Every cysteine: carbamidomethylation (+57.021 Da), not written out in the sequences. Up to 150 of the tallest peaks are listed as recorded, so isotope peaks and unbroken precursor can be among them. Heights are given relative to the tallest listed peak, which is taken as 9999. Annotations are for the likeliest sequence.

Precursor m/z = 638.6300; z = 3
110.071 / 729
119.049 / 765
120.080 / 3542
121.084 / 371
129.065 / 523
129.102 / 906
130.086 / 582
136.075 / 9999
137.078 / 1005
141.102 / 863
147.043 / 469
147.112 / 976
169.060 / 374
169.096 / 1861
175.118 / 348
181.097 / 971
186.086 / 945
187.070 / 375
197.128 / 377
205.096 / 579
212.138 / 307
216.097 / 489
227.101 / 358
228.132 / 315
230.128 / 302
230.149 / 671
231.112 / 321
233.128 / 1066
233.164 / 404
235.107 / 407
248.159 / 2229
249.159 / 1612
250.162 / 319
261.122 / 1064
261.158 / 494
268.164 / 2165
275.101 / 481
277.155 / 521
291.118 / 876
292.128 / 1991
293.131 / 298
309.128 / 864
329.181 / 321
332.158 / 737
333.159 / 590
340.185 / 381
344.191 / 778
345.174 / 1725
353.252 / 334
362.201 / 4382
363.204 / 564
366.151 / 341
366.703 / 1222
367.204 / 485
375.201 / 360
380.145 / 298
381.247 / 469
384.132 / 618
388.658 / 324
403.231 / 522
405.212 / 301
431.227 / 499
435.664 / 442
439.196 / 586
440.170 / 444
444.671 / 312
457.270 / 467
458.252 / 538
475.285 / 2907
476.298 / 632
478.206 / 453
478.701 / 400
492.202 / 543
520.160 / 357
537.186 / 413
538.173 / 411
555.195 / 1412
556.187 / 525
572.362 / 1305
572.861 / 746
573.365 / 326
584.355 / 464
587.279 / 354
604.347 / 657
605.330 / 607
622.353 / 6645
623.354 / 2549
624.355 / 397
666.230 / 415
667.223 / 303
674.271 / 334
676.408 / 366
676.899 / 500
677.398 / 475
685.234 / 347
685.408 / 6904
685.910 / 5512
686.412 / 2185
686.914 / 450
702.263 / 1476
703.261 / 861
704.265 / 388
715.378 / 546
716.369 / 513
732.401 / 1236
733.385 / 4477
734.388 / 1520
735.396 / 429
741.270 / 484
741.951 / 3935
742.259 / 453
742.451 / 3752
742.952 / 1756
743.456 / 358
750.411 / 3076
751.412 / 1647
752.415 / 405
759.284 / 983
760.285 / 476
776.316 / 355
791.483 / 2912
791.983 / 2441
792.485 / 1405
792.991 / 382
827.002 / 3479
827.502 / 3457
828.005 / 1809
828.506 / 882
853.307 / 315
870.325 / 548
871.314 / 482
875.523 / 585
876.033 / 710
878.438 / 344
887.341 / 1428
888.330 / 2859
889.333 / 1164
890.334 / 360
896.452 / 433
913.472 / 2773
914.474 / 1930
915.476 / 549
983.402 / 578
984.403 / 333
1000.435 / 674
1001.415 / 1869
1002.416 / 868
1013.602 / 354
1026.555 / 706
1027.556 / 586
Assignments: y1 = 147.112 | y2 = 248.159 | y3 = 362.201 | y4 = 475.285 | y5 = 622.353 | y6 = 750.411 | y7 = 913.472 | y8 = 1026.555 | b3 = 309.128 | b4 = 440.170 | b5 = 555.195 | b6 = 702.263 | b7 = 759.284 | b7 2+ = 380.145 | b8 = 888.330 | b8 2+ = 444.671 | b9 = 1001.415 | y1-H2O = 129.102 | y1-NH3 = 130.086 | y2-H2O = 230.149 | y3-H2O = 344.191 | y3-NH3 = 345.174 | y4-H2O = 457.270 | y5-H2O = 604.347 | y5-NH3 = 605.330 | y6-H2O = 732.401 | y6-NH3 = 733.385 | y6-H2O 2+ = 366.703 | y7-NH3 = 896.452 | b3-H2O = 291.118 | b5-H2O = 537.186 | b5-NH3 = 538.173 | b6-NH3 = 685.234 | b7-H2O = 741.270 | b7-NH3 = 742.259 | b8-H2O 2+ = 435.664 | b9-H2O = 983.402 | b9-H2O 2+ = 492.202 | a6 = 674.271 | internal GQ(deam) = 187.070 | internal FG = 205.096 | internal NT = 216.097 | internal LN = 228.132 | internal FL-CO = 233.164 | internal LY-CO = 249.159 | internal FL = 261.158 | internal LY = 277.155 | internal YQ = 292.128 | internal LNT = 329.181 | internal FLN = 375.201 | internal HMD = 384.132 | internal LYQ = 405.212 | internal YQF = 439.196 | immonium H = 110.071 | immonium F = 120.080 | immonium Y = 136.075 | immonium F 13C = 121.084 | immonium Y 13C = 137.078 | internal LY-CO 13C = 250.162 | internal YQ 13C = 293.131 | y3 13C = 363.204 | y6-H2O 2+ 13C = 367.204 | y5 13C = 623.354 | y5 13C2 = 624.355 | b6 13C = 703.261 | b6 13C2 = 704.265 | y6-NH3 13C = 734.388 | y6-NH3 13C2 = 735.396 | y6 13C = 751.412 | y6 13C2 = 752.415 | b7 13C = 760.285 | b8 13C = 889.333 | b8 13C2 = 890.334 | y7 13C = 914.474 | y7 13C2 = 915.476 | b9-H2O 13C = 984.403 | b9 13C = 1002.416 | y8 13C = 1027.556
Potential peptides:
- GNHMDFGQ(deam)LYQFLNTK | 98%
Mods: deamidation on Q8; Calculated mass: 1912.8778 Da; Intensity explained: 56%; Cleavages seen: 13 of 15; Protein's organism: Homo sapiens; Observed mass: 1912.868 Da; Residues the ladder does not order: G1-H3

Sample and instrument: The sample comes from Homo sapiens. Proteins were subjected to digestion with trypsin. Peptide fragmentation: HCD.